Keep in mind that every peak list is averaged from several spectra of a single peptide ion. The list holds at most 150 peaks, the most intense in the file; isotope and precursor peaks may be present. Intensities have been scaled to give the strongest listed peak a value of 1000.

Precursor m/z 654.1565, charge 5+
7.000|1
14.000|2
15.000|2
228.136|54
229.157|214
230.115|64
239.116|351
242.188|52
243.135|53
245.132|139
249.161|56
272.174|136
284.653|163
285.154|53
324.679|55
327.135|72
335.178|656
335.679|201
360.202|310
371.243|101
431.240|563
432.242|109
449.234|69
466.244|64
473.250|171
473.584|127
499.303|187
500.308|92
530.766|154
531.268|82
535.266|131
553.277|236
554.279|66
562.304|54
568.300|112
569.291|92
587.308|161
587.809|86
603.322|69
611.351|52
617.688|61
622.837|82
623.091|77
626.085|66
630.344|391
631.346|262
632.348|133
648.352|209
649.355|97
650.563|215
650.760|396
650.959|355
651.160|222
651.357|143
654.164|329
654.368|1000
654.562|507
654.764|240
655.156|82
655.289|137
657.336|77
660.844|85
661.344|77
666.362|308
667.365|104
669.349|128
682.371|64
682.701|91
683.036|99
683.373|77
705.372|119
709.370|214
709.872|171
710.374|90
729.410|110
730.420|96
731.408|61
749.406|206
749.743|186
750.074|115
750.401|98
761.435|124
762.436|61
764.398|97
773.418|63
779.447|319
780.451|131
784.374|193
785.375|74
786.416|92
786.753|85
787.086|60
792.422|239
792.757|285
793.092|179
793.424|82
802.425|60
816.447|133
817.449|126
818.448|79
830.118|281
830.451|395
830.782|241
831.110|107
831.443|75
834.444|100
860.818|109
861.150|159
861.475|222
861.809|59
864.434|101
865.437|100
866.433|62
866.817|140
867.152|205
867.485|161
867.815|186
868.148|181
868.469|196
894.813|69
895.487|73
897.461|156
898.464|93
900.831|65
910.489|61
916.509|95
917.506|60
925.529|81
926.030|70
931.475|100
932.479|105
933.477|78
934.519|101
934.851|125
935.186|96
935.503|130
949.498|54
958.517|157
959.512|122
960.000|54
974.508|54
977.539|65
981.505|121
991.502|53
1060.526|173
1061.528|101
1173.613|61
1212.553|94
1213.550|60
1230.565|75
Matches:
1) HTVQSLIIESLKEKDKPFLYLDTHAGAGR: confident, 99%
Chemical formula: C147H236N40O44
Calculated mass: 3265.7459 Da
Intensity explained: 69%
Taxon: Escherichia coli
Order not shown by the fragments: H1-T2, V3-Q4, S10-L11, K12-D15, G26-R29
Peaks accounted for:
m/z 654.37: precursor^5+ 13C
m/z 335.18: y7^2+
m/z 431.24: y5
m/z 654.56: precursor^5+ 13C2
m/z 650.76: precursor-NH3^5+
m/z 830.45: y22^3+ 13C
m/z 650.96: precursor-NH3^5+ 13C
m/z 239.12: b2
m/z 654.16: precursor^5+
m/z 779.45: b7
m/z 360.20: y4
m/z 666.36: b6
m/z 792.76: y21^3+ 13C
m/z 830.12: y22^3+
m/z 830.78: y22^3+ 13C2
m/z 654.76: precursor^5+ 13C3
m/z 792.42: y21^3+
m/z 553.28: b5
m/z 651.16: precursor-NH3^5+ 13C2
m/z 650.56: precursor-H2O^5+
m/z 709.37: y13^2+
m/z 648.35: b6-H2O
m/z 749.41: y20^3+
m/z 867.15: b22^3+ 13C
m/z 335.68: y7^2+ 13C
m/z 784.37: y8
m/z 867.82: b22^3+ 13C3
m/z 749.74: y20^3+ 13C
m/z 793.09: y21^3+ 13C2
m/z 1060.53: y10
m/z 473.25: y13^3+
m/z 709.87: y13^2+ 13C
m/z 284.65: y6^2+
m/z 867.49: b22^3+ 13C2
m/z 587.31: y11^2+
m/z 897.46: y9
m/z 530.77: y10^2+
m/z 651.36: precursor-NH3^5+ 13C3
m/z 866.82: b22^3+
m/z 245.13: internal PF
m/z 535.27: b5-H2O
m/z 780.45: b7 13C
m/z 669.35: y7
m/z 473.58: y13^3+ 13C
m/z 817.45: precursor^4+
m/z 934.85: y25^3+ 13C
m/z 761.44: b7-H2O
m/z 750.07: y20^3+ 13C2
m/z 568.30: y6
m/z 432.24: y5 13C
m/z 831.11: y22^3+ 13C3
m/z 667.37: b6 13C
m/z 934.52: y25^3+
m/z 1061.53: y10 13C
m/z 683.04: y18^3+ 13C
m/z 750.40: y20^3+ 13C3
m/z 649.36: b6-H2O 13C
m/z 935.19: y25^3+ 13C2
m/z 898.46: y9 13C
m/z 682.70: y18^3+
m/z 710.37: y13^2+ 13C2
m/z 587.81: y11^2+ 13C
m/z 660.84: y12^2+
m/z 531.27: y10^2+ 13C
m/z 793.42: y21^3+ 13C3
m/z 925.53: b16^2+
m/z 661.34: y12^2+ 13C
m/z 683.37: y18^3+ 13C2
m/z 785.38: y8 13C
m/z 926.03: b16^2+ 13C
m/z 449.23: y9^2+
m/z 554.28: b5 13C
m/z 466.24: b4
m/z 773.42: y14^2+
m/z 762.44: b7-H2O 13C
m/z 1173.61: y11
m/z 731.41: b13-NH3^2+
m/z 324.68: b6-H2O^2+
m/z 228.14: internal VQ
m/z 243.14: internal IE
m/z 285.15: y6^2+ 13C
m/z 242.19: internal LK
m/z 611.35: b11^2+

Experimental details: The sample originates from Escherichia coli. Method used for fragmentation: HCD.